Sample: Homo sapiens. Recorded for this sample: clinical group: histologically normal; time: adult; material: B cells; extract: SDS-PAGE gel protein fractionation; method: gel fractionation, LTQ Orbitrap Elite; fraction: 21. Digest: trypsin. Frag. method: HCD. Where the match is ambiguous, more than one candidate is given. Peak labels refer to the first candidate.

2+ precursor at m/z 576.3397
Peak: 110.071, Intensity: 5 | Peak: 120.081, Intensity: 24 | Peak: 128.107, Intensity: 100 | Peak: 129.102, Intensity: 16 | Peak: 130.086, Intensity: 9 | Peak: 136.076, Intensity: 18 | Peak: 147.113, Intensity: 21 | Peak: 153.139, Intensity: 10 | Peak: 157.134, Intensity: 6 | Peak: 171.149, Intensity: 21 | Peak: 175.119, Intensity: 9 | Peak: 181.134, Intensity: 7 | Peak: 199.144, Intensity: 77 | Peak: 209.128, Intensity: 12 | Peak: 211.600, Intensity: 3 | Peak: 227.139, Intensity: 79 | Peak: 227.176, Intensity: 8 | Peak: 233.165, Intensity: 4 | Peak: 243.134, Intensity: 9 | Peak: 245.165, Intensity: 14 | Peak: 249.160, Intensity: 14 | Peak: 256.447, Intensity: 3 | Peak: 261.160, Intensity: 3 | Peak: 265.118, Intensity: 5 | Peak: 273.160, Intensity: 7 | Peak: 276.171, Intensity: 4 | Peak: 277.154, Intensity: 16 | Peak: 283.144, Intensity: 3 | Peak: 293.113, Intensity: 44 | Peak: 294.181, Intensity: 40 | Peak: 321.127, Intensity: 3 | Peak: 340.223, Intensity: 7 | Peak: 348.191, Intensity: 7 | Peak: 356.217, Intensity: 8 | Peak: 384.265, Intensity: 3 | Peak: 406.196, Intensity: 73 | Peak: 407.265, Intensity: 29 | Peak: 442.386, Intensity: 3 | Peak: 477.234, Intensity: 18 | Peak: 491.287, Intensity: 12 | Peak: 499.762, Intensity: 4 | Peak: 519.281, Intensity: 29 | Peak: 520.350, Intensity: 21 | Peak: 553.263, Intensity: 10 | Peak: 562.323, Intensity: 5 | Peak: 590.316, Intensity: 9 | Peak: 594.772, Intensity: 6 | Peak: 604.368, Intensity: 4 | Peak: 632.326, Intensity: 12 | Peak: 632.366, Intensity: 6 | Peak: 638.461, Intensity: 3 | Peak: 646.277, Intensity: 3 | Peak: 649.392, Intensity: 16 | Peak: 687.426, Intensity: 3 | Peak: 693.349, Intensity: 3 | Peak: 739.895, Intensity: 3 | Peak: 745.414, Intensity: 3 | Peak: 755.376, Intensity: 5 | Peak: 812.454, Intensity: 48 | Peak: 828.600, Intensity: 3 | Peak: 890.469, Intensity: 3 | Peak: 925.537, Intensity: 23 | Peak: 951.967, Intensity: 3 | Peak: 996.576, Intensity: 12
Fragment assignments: y1 +K 147.113, y2 +F 294.181, y3 +L 407.265, y4 +L 520.350, y5 +E 649.392, y6 +Y 812.454, y7 +I 925.537, y8 +A 996.576, b2 +[Acetyl]-IA 227.139, b3 +I 340.223, b5 +YE 632.326, b6 +L 745.414, y1-H2O 129.102, y1-NH3 130.086, y2-H2O 276.171, y2-NH3 277.154, y5-NH3 632.366, b2-H2O 209.128, a1 128.107, a2 199.144, internal-LL 227.176, internal-LF-CO 233.165, internal-EL 243.134, internal-LF 261.160, internal-YE-CO 265.118, internal-YE 293.113, internal-AIY 348.191, internal-ELL 356.217, internal-IYE 406.196, internal-AIYE 477.234, internal-IYEL 519.281, immonium F 120.081, immonium Y 136.076
Possible identities:
1. [Acetyl]-IAIYELLFK (0.99)
Mods: acetylation on the N-terminus
Chemical formula: C58H90N10O14
Share of listed intensity explained: 81%
Protein: Small ribosomal subunit protein eS10 (RPS10, P46783)
Residues: 9-17
Protein's organism: Homo sapiens
Neutral mass: 1150.665 Da
Stretches of unproven order: none